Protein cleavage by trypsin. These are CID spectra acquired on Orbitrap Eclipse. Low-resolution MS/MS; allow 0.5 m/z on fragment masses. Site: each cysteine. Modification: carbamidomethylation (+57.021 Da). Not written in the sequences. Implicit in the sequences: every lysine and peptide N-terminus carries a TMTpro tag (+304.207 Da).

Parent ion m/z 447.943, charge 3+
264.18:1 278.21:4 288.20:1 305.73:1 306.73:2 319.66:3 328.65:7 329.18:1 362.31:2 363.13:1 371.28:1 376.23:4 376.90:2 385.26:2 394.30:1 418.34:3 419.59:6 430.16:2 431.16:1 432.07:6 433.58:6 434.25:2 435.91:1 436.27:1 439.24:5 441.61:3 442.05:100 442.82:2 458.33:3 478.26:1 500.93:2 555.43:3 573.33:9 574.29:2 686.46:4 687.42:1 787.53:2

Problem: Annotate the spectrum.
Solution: {"y(4)": 458.33, "y(5) +D": 573.33, "y(6) +L": 686.46, "y(7) +T": 787.53, "b(1) +L": 418.34, "b(2) +H": 555.43, "b(4)-H2O++": 376.23, "parent-H2O+++": 442.05, "y(5) M+1": 574.29, "y(6) M+1": 687.42}

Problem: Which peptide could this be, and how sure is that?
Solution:
  LHTLDALVR [0.99]

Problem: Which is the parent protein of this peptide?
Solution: Ornithine cyclodeaminase (KY5_6633c, A0A291QIW7), residues 279 to 287.